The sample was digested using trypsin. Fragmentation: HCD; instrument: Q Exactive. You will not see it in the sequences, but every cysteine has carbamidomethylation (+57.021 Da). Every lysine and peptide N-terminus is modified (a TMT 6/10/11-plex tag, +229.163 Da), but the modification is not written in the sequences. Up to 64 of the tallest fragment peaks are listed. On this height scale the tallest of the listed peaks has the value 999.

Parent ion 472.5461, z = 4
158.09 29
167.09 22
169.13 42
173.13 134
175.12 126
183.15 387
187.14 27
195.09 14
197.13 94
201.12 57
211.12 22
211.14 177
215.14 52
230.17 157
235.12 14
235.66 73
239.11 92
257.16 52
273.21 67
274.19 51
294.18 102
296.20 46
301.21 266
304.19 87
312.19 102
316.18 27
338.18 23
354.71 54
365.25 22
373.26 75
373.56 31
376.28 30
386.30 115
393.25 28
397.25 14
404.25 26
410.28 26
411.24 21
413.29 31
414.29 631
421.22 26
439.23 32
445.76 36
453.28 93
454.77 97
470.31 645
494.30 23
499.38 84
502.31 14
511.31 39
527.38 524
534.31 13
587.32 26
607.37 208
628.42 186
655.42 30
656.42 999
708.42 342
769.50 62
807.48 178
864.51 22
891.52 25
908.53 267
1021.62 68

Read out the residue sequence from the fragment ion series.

The precursor m/z of 472.5461 at charge 4+ translates to a neutral mass of 1886.155 Da.

y-ion ladder, read starting at the C-terminus, from H2O plus a proton (19.018):
y1 175.12: +156.10 = R
y2 274.19: +99.07 = V
y3 373.26: +99.07 = V
y4 470.31: +97.05 = P
y5 607.37: +137.06 = H
y6 708.42: +101.05 = T
y7 807.48: +99.06 = V
y8 908.53: +101.05 = T
y9 1021.62: +113.09 = L/I
Spacing between the final y ion and MH+: 865.54 = an unresolved gap

The b series goes from the N-terminus, and its starting value is a proton (1.007):
b1 301.21: +300.20 = A with the terminal +229.16
b2 414.29: +113.08 = L/I
b3 527.38: +113.09 = L/I
b4 656.42: +129.04 = E
b5 769.50: +113.08 = L/I

The complement of y 1021.62 lies 97.05 from b 769.50: P

Assigned peptide ALLEIPLTVTHPVVR, theoretical mass 1886.156 Da. Telling L from I takes more than these masses.

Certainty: high, 99%
Annotated peaks: 158.09 y1-17, 169.13 int. PV-28, 173.13 int. TV-28, 175.12 y1, 183.15 int. IP-28, 187.14 int. LT-28, 197.13 int. PV, 201.12 int. TV, 211.12 int. TH-28, 211.14 int. IP, 215.14 int. LT, 230.17 intact tag, 235.12 int. HP, 235.66 y4^2, 239.11 int. TH, 257.16 y2-17, 273.21 a1, 274.19 y2, 294.18 int. PLT-18, 296.20 int. PVV, 301.21 b1, 304.19 y5^2, 312.19 int. PLT, 338.18 int. VTH, 354.71 y6^2, 373.26 y3, 373.56 y10^3, 386.30 a2, 404.25 y7^2, 414.29 b2, 439.23 int. TVTH, 445.76 y8-18^2, 453.28 y4-17, 454.77 y8^2, 470.31 y4, 499.38 a3, 502.31 y9-18^2, 511.31 y9^2, 527.38 b3, 607.37 y5, 628.42 a4, 656.42 b4, 708.42 y6, 769.50 b5, 807.48 y7, 908.53 y8, 1021.62 y9